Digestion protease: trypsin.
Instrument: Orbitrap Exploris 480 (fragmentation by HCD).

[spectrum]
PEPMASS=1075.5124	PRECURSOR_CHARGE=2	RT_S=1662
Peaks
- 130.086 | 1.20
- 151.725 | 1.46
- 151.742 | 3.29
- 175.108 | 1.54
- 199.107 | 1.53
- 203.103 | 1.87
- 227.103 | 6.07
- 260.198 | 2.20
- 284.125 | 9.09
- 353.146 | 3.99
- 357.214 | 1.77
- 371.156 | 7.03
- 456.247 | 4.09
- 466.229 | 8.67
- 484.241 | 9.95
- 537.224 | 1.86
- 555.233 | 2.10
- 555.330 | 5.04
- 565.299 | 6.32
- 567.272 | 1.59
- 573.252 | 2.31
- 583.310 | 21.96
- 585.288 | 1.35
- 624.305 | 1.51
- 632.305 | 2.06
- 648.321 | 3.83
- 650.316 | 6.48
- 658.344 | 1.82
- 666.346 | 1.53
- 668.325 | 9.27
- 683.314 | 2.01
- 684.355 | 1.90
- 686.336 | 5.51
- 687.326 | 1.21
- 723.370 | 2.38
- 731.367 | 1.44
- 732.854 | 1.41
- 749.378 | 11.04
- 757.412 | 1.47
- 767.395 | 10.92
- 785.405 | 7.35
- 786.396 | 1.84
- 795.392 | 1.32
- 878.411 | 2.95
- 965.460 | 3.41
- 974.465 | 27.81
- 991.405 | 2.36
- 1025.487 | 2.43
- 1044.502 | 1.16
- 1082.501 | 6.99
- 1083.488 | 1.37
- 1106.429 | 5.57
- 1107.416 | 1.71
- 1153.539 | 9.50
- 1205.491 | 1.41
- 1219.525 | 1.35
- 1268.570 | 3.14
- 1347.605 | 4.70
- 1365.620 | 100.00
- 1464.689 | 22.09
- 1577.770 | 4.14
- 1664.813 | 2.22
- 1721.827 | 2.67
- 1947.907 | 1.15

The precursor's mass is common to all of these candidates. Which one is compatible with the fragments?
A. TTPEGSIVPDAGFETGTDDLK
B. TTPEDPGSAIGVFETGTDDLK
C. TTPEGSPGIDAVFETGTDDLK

A fits best. Matched b and y fragment ions: 20 for A, 9 for B and 12 for C.

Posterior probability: 0.99
Ion assignments: 260.198: y2, 648.321: y6, 878.411: y8, 1025.487: y9, 1082.501: y10, 1153.539: y11, 1268.570: y12, 1365.620: y13, 683.314: y13^2, 1464.689: y14, 732.854: y14^2, 1577.770: y15, 1664.813: y16, 1721.827: y17, 1947.907: y19, 974.465: y19^2, 203.103: b2, 573.252: b6, 686.336: b7, 785.405: b8, 130.086: y1-17, 357.214: y3-18, 1347.605: y13-18, 965.460: y19-18^2, 668.325: b7-18, 767.395: b8-18, 175.108: a2, 658.344: a7, 757.412: a8, 199.107: internal TP, 227.103: internal PE, 284.125: internal PEG, 371.156: internal PEGS, 484.241: internal PEGSI, 583.310: internal PEGSIV